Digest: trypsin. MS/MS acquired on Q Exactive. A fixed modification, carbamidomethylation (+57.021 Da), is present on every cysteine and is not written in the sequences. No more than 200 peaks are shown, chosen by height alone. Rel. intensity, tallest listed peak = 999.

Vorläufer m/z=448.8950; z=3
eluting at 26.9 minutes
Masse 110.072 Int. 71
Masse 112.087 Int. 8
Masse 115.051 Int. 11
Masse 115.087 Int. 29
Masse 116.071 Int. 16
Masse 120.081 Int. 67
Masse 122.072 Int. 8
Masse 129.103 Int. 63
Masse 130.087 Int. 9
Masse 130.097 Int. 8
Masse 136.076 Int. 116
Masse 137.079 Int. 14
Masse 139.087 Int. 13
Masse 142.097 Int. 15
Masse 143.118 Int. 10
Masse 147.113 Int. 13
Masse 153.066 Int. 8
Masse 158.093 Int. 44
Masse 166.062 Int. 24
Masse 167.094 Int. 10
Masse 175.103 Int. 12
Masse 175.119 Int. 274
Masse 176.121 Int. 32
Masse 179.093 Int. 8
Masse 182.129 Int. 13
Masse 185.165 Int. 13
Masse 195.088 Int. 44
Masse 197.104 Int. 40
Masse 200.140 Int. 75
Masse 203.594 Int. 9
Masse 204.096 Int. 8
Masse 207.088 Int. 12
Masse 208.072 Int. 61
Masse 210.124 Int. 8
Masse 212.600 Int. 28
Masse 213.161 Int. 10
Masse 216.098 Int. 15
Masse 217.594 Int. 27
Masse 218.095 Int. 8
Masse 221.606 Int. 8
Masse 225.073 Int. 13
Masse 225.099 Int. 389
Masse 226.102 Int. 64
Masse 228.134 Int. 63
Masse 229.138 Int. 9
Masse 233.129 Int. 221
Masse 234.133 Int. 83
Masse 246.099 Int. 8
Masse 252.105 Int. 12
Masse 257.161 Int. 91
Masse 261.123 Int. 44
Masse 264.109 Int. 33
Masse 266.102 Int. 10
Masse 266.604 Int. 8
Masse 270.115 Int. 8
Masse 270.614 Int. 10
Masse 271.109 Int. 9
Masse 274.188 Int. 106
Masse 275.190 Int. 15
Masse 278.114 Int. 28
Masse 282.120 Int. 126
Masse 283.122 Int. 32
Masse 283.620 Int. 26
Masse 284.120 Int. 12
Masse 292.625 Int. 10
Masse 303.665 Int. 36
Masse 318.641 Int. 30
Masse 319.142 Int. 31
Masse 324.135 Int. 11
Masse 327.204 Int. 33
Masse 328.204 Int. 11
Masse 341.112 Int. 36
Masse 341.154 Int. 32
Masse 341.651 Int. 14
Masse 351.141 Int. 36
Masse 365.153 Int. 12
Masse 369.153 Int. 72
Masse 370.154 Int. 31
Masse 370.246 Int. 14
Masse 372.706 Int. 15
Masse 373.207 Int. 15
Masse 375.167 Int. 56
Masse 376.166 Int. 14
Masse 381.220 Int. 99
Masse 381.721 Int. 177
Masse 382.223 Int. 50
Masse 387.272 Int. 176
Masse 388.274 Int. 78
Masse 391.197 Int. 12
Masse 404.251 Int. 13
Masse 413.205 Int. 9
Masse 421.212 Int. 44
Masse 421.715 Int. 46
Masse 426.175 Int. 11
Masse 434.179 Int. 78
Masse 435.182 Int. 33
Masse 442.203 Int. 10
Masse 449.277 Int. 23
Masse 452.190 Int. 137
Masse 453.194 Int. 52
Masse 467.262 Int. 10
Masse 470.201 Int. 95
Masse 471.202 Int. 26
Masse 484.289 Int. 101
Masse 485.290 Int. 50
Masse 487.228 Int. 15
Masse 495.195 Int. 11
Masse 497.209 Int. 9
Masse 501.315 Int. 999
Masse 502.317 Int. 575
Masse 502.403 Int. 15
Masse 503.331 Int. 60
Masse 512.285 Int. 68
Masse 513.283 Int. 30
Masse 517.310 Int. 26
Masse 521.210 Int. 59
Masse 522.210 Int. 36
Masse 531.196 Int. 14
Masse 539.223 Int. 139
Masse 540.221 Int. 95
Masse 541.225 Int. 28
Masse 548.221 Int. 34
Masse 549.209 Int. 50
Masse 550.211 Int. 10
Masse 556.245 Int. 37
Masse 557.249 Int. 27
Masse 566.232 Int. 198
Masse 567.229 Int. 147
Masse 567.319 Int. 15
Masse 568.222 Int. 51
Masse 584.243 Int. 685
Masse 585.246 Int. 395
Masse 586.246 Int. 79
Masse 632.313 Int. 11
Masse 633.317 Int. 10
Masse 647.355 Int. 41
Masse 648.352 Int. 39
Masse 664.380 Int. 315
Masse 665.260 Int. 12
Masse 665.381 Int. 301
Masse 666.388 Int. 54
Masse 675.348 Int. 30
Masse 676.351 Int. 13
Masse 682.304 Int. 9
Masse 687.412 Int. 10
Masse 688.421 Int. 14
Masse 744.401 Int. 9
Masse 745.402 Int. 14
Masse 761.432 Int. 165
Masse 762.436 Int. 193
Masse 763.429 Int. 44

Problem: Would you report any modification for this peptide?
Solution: No modifications to list.

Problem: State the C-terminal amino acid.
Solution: Arginine (R).

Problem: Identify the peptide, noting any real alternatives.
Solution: SHGSTNPYNLVR (confident)

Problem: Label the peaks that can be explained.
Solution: 110.072: immonium H, 112.087: immonium R-NH3, 136.076: immonium Y, 137.079: immonium Y M+1, 158.093: y1-NH3, 167.094: int(HG-CO), 175.119: y1, 176.121: y1 M+1, 185.165: int(LV-CO), 195.088: int(HG), 197.104: a2, 200.140: int(NL-CO), 207.088: b2-H2O, 213.161: int(LV), 216.098: int(TN), 225.099: b2, 226.102: b2 M+1, 228.134: int(NL), 229.138: int(NL) M+1, 233.129: int(PY-CO), 234.133: int(PY-CO) M+1, 257.161: y2-NH3, 261.123: int(PY), 264.109: b3-H2O, 274.188: y2, 275.190: y2 M+1, 278.114: int(YN), 282.120: b3, 283.122: b3 M+1, 283.620: b6-H2O++, 284.120: b6-H2O++ M+1, 292.625: b6++, 327.204: int(NLV), 328.204: int(NLV) M+1, 341.154: b7++, 351.141: b4-H2O, 369.153: b4, 370.154: b4 M+1, 370.246: y3-NH3, 372.706: y6-NH3++, 375.167: int(NPY), 376.166: int(NPY) M+1, 381.220: y6++, 387.272: y3, 388.274: y3 M+1, 391.197: int(YNL), 442.203: a5, 452.190: b5-H2O, 453.194: b5-H2O M+1, 470.201: b5, 471.202: b5 M+1, 484.289: y4-NH3, 485.290: y4-NH3 M+1, 501.315: y4, 502.317: y4 M+1, 556.245: a6, 557.249: a6 M+1, 566.232: b6-H2O, 584.243: b6, 585.246: b6 M+1, 586.246: b6 M+2, 647.355: y5-NH3, 664.380: y5, 744.401: y6-NH3, 761.432: y6

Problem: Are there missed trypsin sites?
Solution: None.

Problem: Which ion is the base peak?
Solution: The identity of the m/z 501.315 peak is y4: the last 4 residues (NLVR), charge 1+.

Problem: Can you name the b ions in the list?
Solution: b2, b3, b4, b5, b6 and b7.